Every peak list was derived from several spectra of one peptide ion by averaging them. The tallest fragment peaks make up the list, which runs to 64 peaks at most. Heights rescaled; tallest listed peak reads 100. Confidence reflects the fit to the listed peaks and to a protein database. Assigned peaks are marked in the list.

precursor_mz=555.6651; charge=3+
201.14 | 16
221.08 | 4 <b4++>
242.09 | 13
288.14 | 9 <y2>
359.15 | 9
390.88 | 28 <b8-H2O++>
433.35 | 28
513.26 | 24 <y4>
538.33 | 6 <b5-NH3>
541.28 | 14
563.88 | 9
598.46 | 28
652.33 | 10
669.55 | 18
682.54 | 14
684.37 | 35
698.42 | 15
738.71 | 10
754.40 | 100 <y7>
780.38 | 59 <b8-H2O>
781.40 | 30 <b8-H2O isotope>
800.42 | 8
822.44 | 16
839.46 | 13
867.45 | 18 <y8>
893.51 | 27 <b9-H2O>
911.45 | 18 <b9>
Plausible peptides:
* RAVLDAATIAGLQPLR | 0.90
PTMs: none; Elemental formula: C73H129N23O21; Calculated monoisotopic mass: 1663.9733 Da; Bonds covered: 5 of 15; Residues whose order the peaks leave open: R1-L4, D5-T8, A10-L12, Q13-P14, L15-R16

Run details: Origin (species): Zea mays. Ion dissociation was performed by HCD. The fragment scans are low resolution (about ±0.5 m/z).